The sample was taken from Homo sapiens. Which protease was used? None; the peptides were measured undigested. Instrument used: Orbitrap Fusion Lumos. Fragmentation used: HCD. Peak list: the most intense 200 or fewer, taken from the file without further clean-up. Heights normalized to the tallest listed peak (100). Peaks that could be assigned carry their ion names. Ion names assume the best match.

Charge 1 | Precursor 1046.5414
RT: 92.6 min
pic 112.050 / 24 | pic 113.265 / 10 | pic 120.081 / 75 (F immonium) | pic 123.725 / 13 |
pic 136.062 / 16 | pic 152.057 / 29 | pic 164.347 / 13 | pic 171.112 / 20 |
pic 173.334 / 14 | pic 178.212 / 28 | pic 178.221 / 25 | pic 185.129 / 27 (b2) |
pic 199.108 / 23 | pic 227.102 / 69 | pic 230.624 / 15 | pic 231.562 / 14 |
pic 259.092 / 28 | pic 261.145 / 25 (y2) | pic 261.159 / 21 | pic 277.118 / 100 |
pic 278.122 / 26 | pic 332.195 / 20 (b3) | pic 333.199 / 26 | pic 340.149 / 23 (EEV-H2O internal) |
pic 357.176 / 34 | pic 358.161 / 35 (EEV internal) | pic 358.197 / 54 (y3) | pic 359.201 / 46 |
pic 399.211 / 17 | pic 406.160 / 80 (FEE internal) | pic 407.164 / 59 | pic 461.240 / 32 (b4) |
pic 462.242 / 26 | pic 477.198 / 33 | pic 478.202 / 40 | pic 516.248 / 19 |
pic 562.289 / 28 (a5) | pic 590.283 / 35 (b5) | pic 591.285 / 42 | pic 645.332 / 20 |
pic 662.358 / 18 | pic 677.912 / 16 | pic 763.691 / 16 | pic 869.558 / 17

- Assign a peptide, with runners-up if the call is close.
  ALFEEVPEL, firm, 99%

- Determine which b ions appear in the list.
  b2, b3, b4 and b5.

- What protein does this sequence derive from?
  Bifunctional purine biosynthesis protein ATIC (ATIC, P31939), residues 510 to 518.